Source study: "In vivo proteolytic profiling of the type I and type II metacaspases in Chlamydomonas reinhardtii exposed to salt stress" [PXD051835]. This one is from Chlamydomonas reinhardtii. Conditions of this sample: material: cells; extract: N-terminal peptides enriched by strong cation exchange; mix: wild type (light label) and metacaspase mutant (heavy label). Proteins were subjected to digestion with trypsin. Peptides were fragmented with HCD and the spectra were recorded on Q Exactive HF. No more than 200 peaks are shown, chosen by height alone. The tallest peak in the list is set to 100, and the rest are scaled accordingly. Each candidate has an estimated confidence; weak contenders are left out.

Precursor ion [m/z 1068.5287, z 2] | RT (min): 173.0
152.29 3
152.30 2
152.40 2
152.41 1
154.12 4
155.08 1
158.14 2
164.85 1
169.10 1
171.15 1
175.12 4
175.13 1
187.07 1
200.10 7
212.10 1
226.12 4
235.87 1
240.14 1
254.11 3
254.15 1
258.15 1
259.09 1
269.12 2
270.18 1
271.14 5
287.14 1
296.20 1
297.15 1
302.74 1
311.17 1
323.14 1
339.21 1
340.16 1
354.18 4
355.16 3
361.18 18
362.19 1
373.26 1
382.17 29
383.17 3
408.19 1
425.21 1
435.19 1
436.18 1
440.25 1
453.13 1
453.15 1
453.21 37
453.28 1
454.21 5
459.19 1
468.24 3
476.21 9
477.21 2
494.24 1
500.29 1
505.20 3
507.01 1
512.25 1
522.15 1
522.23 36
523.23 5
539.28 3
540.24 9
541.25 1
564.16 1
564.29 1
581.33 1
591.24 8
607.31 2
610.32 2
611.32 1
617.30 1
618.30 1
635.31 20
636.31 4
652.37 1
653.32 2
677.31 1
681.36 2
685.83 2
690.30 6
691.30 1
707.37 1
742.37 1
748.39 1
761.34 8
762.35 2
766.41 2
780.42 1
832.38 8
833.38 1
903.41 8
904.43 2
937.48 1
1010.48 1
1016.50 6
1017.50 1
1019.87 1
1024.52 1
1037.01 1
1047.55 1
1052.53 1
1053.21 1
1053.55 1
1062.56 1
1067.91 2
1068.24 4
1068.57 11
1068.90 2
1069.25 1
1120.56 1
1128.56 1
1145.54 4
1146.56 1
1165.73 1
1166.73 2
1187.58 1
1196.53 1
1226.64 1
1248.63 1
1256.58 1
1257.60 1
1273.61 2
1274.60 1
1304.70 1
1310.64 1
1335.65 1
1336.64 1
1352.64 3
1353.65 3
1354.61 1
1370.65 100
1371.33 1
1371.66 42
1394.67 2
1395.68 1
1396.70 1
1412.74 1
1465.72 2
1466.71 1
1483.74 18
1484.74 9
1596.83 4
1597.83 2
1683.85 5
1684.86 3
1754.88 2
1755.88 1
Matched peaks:
a2 155.08
y1 175.12
internal GE 187.07
internal AQ 200.10
a3 226.12
b3 254.11
internal AAQ 271.14
y2-NH3 287.14
a4 354.18
internal PQE 355.16
y3 361.18
y3 isotope 362.19
b4 382.17
b4 isotope 383.17
a5 425.21
b5-H2O 435.19
b5-NH3 436.18
b5 453.21
b5 isotope 454.21
internal LPQE 468.24
y4 476.21
y4 isotope 477.21
a6 512.25
b6-H2O 522.23
b6-H2O isotope 523.23
internal PQELA 539.28
b6 540.24
b6 isotope 541.25
y5 591.24
internal PQELAA 610.32
internal PQELAA isotope 611.32
b7-H2O 635.31
b7-H2O isotope 636.31
b7 653.32
y13-NH3^2 677.31
y13^2 685.83
y6 690.30
y6 isotope 691.30
y14^2 742.37
b8-H2O 748.39
y7 761.34
y7 isotope 762.35
b8 766.41
y8 832.38
y8 isotope 833.38
y9 903.41
y10 1016.50
y10 isotope 1017.50
b11 1120.56
y11 1145.54
y12-NH3 1256.58
y12 1273.61
y12 isotope 1274.60
y13-H2O 1352.64
y13-H2O isotope 1353.65
y13 1370.65
y13 isotope 1371.66
y14-H2O 1465.72
y14-NH3 1466.71
y14 1483.74
y14 isotope 1484.74
y15 1596.83
y15 isotope 1597.83
y16 1683.85
y16 isotope 1684.86
y17 1754.88
y17 isotope 1755.88
Shortlist:
* (-17.03)-QAAQASLLPQELAAAVDDGER (prob. 99%)
PTMs: cyclisation to pyroglutamate on the N-terminus
Error: -3.1 ppm
Cleavages seen: 17 of 20
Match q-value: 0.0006
Measured neutral mass: 2135.043 Da
Residues whose order the peaks leave open: Q1-A3, G19-E20